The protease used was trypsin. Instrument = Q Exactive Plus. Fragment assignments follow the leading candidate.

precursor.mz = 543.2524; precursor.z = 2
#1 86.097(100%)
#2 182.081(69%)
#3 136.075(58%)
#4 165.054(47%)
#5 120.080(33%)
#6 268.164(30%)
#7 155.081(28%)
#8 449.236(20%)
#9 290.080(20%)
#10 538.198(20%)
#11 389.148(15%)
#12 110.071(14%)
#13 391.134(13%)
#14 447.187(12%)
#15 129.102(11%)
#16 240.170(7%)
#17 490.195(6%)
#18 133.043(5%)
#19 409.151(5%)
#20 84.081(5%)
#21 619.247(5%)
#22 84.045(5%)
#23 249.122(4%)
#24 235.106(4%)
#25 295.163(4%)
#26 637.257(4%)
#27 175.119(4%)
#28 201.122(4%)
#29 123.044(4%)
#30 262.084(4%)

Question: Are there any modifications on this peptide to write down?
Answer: Yes, the peptide carries carbamidomethylation on C3.

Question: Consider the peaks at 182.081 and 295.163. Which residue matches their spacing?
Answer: A difference of 113.082 is observed; it matches leucine or isoleucine (L/I), residue mass 113.084.

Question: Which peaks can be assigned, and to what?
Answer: 182.081 y1 +Y; 295.163 y2 +L; 449.236 y4 +PG; 249.122 b2 +FT; 409.151 b3 +C[Carbamidomethyl]; 538.198 b4 +E; 637.257 b5 +V; 619.247 b5-18; 155.081 int PG; 262.084 int TC[Carbamidomethyl]; 268.164 int PGL; 290.080 int C[Carbamidomethyl]E; 389.148 int C[Carbamidomethyl]EV; 490.195 int TC[Carbamidomethyl]EV; 84.045 immonium E-18; 86.097 immonium L/I; 120.080 immonium F; 133.043 immonium C(cam); 136.075 immonium Y

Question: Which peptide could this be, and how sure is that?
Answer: FTC[Carbamidomethyl]EVPGLY, probability 99%

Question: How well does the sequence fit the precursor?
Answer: Since the calculated m/z is 543.2522, the error works out to +0.3 ppm.

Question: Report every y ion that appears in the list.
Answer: y1, y2 and y4.

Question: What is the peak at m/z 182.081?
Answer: The signal at m/z 182.081 is annotated y1: the last residue (Y), charge 1+.